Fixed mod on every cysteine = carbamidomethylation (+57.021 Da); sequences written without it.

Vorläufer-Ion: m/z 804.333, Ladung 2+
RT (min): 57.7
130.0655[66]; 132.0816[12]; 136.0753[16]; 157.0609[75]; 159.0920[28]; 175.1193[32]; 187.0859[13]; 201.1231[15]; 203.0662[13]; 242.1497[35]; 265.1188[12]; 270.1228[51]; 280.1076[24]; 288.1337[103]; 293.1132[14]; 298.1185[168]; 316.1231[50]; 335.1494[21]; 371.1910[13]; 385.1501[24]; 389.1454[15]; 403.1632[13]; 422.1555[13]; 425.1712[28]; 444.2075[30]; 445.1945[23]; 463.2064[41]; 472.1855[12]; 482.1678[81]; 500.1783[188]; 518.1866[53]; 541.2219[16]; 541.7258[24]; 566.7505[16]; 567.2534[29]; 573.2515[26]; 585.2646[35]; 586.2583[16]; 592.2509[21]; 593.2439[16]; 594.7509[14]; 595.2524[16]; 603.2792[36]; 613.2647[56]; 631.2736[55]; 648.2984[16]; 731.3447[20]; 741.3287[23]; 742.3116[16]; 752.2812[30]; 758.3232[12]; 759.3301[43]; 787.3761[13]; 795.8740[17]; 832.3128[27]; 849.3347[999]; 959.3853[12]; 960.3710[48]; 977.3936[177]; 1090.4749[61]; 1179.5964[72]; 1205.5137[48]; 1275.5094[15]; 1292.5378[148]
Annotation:
imm W 159.0920
y1 175.1193
internal SD 203.0662
internal LQ 242.1497
a2 288.1337
b2-18 298.1185
y2 335.1494
b3-18 385.1501
internal WSD 389.1454
b3 403.1632
y6^2+ 425.1712
internal SDLQ 444.2075
y3-18 445.1945
y3 463.2064
b4-18 500.1783
b4 518.1866
y4 592.2509
a5 603.2792
b5-18 613.2647
b5 631.2736
b6-18 741.3287
b6-17 742.3116
y5 752.2812
b6 759.3301
y6-17 832.3128
y6 849.3347
y7-18 959.3853
y7-17 960.3710
y7 977.3936
y8 1090.4749
y9 1205.5137
y10-17 1275.5094
y10 1292.5378
Likeliest peptide: EWSDLQPCEQCR
ID confidence: 0.99
Could also be: none in contention
Modifications: only the fixed ones; Theoretical neutral mass: 1606.6504 Da; Explained intensity: 76%; Backbone bonds with an ion: 10 of 11; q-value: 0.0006; Source protein: Uncharacterized protein (WBGene00104946, A0A8R1YFW3); Taxon: Pristionchus pacificus; Observed mass: 1606.651 Da; Order not shown by the fragments: E1-W2

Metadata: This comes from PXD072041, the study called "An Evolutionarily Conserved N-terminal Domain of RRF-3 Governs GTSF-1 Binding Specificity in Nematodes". Organisms in this study: Caenorhabditis briggsae and Pristionchus pacificus. Conditions of this sample: material: whole animals (gravid adults); genotype: wild type; treatment: IgG control (rabbit IgG); time: adult; extract: immunoprecipitation. Proteolysis: trypsin. Spectra were acquired by HCD fragmentation; the instrument was Q Exactive Plus.